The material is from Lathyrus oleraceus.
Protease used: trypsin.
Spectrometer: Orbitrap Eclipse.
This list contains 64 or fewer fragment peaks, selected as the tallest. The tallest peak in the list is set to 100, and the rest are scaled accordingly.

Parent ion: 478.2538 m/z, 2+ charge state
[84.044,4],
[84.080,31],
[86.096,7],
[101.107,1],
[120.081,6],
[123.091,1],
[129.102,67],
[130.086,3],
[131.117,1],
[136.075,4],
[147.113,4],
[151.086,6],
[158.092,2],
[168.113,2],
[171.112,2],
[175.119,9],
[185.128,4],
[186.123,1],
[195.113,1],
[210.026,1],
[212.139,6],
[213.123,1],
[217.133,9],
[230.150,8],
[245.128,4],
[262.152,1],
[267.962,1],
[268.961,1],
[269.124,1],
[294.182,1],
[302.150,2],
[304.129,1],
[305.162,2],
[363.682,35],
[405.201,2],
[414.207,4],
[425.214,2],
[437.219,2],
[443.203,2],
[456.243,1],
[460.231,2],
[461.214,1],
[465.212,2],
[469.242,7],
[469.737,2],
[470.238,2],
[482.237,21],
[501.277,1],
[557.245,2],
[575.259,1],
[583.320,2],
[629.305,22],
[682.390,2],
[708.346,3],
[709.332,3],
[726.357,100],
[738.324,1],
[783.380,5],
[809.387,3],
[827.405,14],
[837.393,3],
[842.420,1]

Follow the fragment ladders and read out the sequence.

Precursor m/z = 478.2538, charge = 2+, neutral mass = 954.493 Da.

The y ladder begins at 19.018 (water plus a proton) and is read from the C-terminus:
y1 175.119: +156.101 = R
y2 262.152: +87.033 = S
y3 425.214: +163.062 = Y
y4 482.237: +57.023 = G
y5 629.305: +147.068 = F
y6 726.357: +97.052 = P
y7 827.405: +101.048 = T
From: last y ion; to: whole peptide (MH+); difference: 128.10 = K

The peptide that matches is KTPFGYSR, with a calculated mass of 954.492 Da.

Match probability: 0.99
Interpreted peaks:
175.119  y1
262.152  y2
425.214  y3
482.237  y4
629.305  y5
726.357  y6
363.682  y6 2+
827.405  y7
414.207  y7 2+
230.150  b2
158.092  y1-NH3
245.128  y2-NH3
465.212  y4-NH3
708.346  y6-H2O
709.332  y6-NH3
405.201  y7-H2O 2+
212.139  b2-H2O
213.123  b2-NH3
101.107  a1
469.737  prec-NH3 2+
302.150  PFG internal
84.080  K-NH3 immonium
120.081  F immonium
136.075  Y immonium
470.238  prec-NH3 2+ isotope